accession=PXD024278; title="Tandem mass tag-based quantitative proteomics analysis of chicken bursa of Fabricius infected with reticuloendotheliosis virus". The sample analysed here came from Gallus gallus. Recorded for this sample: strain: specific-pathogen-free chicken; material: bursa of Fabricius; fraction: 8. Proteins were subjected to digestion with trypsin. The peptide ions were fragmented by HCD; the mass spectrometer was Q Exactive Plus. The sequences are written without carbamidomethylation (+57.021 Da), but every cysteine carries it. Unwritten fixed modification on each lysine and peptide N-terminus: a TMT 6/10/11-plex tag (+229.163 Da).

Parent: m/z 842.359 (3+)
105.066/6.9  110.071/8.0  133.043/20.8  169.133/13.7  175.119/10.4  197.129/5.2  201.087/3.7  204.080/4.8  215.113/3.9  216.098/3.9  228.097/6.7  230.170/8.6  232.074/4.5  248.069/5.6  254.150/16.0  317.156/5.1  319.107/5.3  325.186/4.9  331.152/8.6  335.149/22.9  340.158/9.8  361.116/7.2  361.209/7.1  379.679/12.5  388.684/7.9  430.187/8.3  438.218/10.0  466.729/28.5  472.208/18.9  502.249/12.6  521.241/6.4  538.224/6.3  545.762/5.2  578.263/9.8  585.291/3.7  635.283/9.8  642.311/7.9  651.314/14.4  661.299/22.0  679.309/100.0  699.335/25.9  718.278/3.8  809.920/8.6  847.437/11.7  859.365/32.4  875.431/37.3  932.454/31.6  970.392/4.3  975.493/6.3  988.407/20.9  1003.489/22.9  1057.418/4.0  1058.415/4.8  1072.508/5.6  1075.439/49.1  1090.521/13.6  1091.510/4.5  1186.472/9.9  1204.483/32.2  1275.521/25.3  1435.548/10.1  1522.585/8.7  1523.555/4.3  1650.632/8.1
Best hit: MCGTPVGASCAESECGGLHCR, probability 0.99
Modifications: only the fixed ones
Molecular formula: C95[13C]4H162N31[15N]O35S5
Theoretical neutral mass: 2524.0588 Da
Explained intensity: 84%
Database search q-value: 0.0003
Protein: Laminin subunit beta-1 (LAMB1, A0A8V0Y380)
Residues: 1396-1416
Protein's organism: Gallus gallus
Neutral mass: 2524.055 Da
Order taken from the database: P5-V6
Identified fragments:
105.066/6.9 [?]  110.071/8.0 [imm. H]  133.043/20.8 [imm. C(cam)]  169.133/13.7 [internal PV-28]  175.119/10.4 [y1]  197.129/5.2 [internal PV]  201.087/3.7 [internal AE]  204.080/4.8 [internal CA-28]  215.113/3.9 [?]  216.098/3.9 [internal GAS]  228.097/6.7 [y3-17^2+]  230.170/8.6 [intact tag]  232.074/4.5 [internal CA]  248.069/5.6 [internal SC]  254.150/16.0 [internal PVG]  317.156/5.1 [?]  319.107/5.3 [internal CGT]  325.186/4.9 [internal PVGA]  331.152/8.6 [?]  335.149/22.9 [y2]  340.158/9.8 [?]  361.116/7.2 [internal CAE]  361.209/7.1 [b1]  379.679/12.5 [?]  388.684/7.9 [?]  430.187/8.3 [y7^2+]  438.218/10.0 [?]  466.729/28.5 [?]  472.208/18.9 [y3]  502.249/12.6 [?]  521.241/6.4 [b2]  538.224/6.3 [y9^2+]  545.762/5.2 [?]  578.263/9.8 [b3]  585.291/3.7 [y4]  635.283/9.8 [?]  642.311/7.9 [y5]  651.314/14.4 [a4]  661.299/22.0 [b4-18]  679.309/100.0 [b4]  699.335/25.9 [y6]  718.278/3.8 [y12^2+]  809.920/8.6 [?]  847.437/11.7 [a6]  859.365/32.4 [y7]  875.431/37.3 [b6]  932.454/31.6 [b7]  970.392/4.3 [y8-18]  975.493/6.3 [a8]  988.407/20.9 [y8]  1003.489/22.9 [b8]  1057.418/4.0 [?]  1058.415/4.8 [y9-17]  1072.508/5.6 [b9-18]  1075.439/49.1 [y9]  1090.521/13.6 [b9]  1091.510/4.5 [?]  1186.472/9.9 [y10-18]  1204.483/32.2 [y10]  1275.521/25.3 [y11]  1435.548/10.1 [y12]  1522.585/8.7 [y13]  1523.555/4.3 [?]  1650.632/8.1 [y15]